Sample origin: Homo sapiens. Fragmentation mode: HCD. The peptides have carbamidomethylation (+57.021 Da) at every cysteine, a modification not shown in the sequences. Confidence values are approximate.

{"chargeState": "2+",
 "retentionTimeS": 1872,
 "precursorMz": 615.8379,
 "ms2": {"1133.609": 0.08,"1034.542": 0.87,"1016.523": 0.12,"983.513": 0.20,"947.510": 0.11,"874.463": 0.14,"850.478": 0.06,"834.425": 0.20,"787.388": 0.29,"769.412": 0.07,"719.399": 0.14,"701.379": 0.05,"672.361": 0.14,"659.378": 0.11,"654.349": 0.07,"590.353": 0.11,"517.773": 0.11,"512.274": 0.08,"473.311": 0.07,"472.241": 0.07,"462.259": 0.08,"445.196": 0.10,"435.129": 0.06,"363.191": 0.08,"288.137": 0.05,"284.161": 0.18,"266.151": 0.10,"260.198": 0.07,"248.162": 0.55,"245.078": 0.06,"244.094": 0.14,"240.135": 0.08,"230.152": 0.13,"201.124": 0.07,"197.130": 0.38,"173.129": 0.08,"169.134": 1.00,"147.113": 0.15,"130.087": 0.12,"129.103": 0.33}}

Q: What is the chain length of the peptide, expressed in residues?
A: 11 residues in total.

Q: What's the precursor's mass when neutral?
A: The m/z less the proton mass (1.00728), all multiplied by 2, is 1229.661 Da.

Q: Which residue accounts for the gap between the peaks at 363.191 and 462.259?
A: The distance between the peaks is 99.068, which fits the residue mass of valine (V), 99.068.

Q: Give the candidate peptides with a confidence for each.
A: PVSLDEKVDTK
Reliability: firm
Lower-ranked matches: none close

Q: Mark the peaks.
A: 147.113 y1, 248.162 y2, 363.191 y3, 462.259 y4, 590.353 y5, 719.399 y6, 834.425 y7, 947.510 y8, 1034.542 y9, 517.773 y9++, 1133.609 y10, 197.130 b2, 284.161 b3, 512.274 b5, 769.412 b7, 983.513 b9, 129.103 y1-H2O, 130.087 y1-NH3, 230.152 y2-H2O, 1016.523 y9-H2O, 266.151 b3-H2O, 850.478 b8-H2O, 169.134 a2, 173.129 int(SL-CO), 201.124 int(SL), 245.078 int(DE), 445.196 int(SLDE), 472.241 int(DEKV)

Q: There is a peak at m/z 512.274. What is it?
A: At m/z 512.274 the ion is b5, which denotes the first 5 residues (PVSLD), charge 1+.

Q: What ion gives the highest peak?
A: m/z 169.134 is due to a2, that is, the first 2 residues (PV), charge 1+, minus CO.

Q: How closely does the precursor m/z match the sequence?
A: Calculated m/z 615.8324 implies an error of +8.9 ppm.

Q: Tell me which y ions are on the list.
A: y1, y2, y3, y4, y5, y6, y7, y8, y9 and y10.